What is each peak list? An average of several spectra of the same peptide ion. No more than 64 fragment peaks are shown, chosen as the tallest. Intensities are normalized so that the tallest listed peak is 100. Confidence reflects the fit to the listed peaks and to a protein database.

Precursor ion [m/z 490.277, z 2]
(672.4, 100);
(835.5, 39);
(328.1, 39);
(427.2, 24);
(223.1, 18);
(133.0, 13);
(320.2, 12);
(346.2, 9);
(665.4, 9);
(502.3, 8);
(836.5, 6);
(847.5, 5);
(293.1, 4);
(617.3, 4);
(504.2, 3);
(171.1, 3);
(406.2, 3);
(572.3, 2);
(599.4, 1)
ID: GSYVDIVVK
Estimated confidence: 0.90
Other possibilities: none
Mods: none
Bond coverage: 2 of 8
Fragment matches:
(672.4, 100) <y6>;
(835.5, 39) <y7>;
(328.1, 39) <y3-NH3 or y6-H2O^2>;
(427.2, 24) <?>;
(223.1, 18) <?>;
(133.0, 13) <?>;
(320.2, 12) <?>;
(346.2, 9) <?>;
(665.4, 9) <?>;
(502.3, 8) <?>;
(836.5, 6) <y7 iso1>;
(847.5, 5) <?>;
(293.1, 4) <?>;
(617.3, 4) <b6-H2O>;
(504.2, 3) <b5-H2O>;
(171.1, 3) <?>;
(406.2, 3) <?>;
(572.3, 2) <?>;
(599.4, 1) <?>

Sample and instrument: Sample species: Escherichia coli. Frag. method: HCD. Low-resolution MS/MS; allow 0.5 m/z on fragment masses.